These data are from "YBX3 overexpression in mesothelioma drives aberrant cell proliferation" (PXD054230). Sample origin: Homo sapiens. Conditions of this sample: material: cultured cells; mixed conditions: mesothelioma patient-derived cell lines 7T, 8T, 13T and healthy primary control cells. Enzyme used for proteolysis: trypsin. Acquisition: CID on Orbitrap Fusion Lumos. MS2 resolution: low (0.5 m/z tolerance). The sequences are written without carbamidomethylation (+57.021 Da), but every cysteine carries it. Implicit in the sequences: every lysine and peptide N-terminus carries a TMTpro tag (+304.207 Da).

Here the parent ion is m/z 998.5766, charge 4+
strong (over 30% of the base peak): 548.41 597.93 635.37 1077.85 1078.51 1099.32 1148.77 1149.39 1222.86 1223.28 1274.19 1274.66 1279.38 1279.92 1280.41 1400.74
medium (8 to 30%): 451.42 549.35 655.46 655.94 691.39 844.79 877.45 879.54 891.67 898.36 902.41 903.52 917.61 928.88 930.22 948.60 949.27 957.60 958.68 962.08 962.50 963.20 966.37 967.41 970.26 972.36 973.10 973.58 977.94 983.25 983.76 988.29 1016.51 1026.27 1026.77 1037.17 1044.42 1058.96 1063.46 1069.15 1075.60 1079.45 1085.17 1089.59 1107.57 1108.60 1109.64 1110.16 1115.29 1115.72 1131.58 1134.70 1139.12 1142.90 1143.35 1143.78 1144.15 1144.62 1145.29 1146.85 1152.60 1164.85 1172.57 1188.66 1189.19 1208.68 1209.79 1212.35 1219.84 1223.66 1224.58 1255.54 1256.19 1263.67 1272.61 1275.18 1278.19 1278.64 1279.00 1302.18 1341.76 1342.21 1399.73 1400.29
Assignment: GTDLWLGVDALGLNIYEKDDKLTPK
P(correct): 0.90
Chemical formula: C158[13C]28H300N34[15N]8O52; Precursor mass error: -1.3 ppm; Intensity explained: 11%; Bonds covered: 8 of 24; Source protein: Ezrin (EZR, P15311); Protein's organism: Homo sapiens; Residues the ladder does not order: G1-L4, L6-V8, D9-L11, G12-D19, K21-T23
Annotated peaks: 451.42: y1, 548.41: y2, 597.93: y5++, 1274.19: y14++, 691.39: b4, 877.45: b5, 1146.85: b8, 1341.76: b19++, 1148.77: b23+++